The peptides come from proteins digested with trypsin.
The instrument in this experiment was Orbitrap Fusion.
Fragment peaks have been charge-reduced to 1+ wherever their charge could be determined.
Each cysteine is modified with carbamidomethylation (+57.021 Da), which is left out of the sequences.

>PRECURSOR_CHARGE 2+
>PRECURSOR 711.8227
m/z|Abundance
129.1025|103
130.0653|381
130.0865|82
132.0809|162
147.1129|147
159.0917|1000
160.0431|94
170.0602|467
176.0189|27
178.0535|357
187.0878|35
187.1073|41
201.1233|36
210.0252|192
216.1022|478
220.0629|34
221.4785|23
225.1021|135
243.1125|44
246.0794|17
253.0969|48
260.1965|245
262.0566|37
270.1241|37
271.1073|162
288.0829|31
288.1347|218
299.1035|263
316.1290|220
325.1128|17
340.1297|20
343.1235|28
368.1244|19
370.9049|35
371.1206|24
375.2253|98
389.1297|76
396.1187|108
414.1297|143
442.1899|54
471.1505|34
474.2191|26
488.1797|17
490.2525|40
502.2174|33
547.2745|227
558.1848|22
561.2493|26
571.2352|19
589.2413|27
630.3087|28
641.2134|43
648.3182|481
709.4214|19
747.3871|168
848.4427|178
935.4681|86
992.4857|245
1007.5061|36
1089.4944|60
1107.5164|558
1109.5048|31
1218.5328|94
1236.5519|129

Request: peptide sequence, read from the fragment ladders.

Precursor at m/z 711.8227 and 2+, hence neutral mass 1421.631 Da.

The y ions, taken from the C-terminus, build up from water plus a proton (19.018):
y1 147.1129: +128.0951 = K
y2 260.1965: +113.0836 = L/I
y3 375.2253: +115.0288 = D
y4 490.2525: +115.0272 = D
y5 547.2745: +57.0220 = G
y6 648.3182: +101.0437 = T
y7 747.3871: +99.0689 = V
y8 848.4427: +101.0556 = T
y9 935.4681: +87.0254 = S
y10 992.4857: +57.0176 = G
y11 1107.5164: +115.0307 = D
y12 1236.5519: +129.0355 = E
From the end of the y ladder to the whole peptide (MH+): 186.09 = W

With a proton (1.007) as the starting point, the b ladder from the N-terminus reads:
b2 316.1290: +315.1217 = possibly E + W (order not shown)
b4 488.1797: +172.0507 = possibly D + G (order not shown)

Spectrum assigned to WEDGSTVTGDDLK (calc. 1421.631 Da). These steps cannot tell L from I.

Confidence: 0.99
Annotation: 129.10 [y1-H2O], 130.09 [y1-NH3], 147.11 [y1], 159.09 [immonium W], 201.12 [internal-TV], 260.20 [y2], 288.08 [internal-GDD], 288.13 [a2], 316.13 [b2], 375.23 [y3], 389.13 [internal-EDGS], 488.18 [b4], 490.25 [y4], 547.27 [y5], 630.31 [y6-H2O], 648.32 [y6], 747.39 [y7], 848.44 [y8], 935.47 [y9], 992.49 [y10], 1089.49 [y11-H2O], 1107.52 [y11], 1218.53 [y12-H2O], 1236.55 [y12]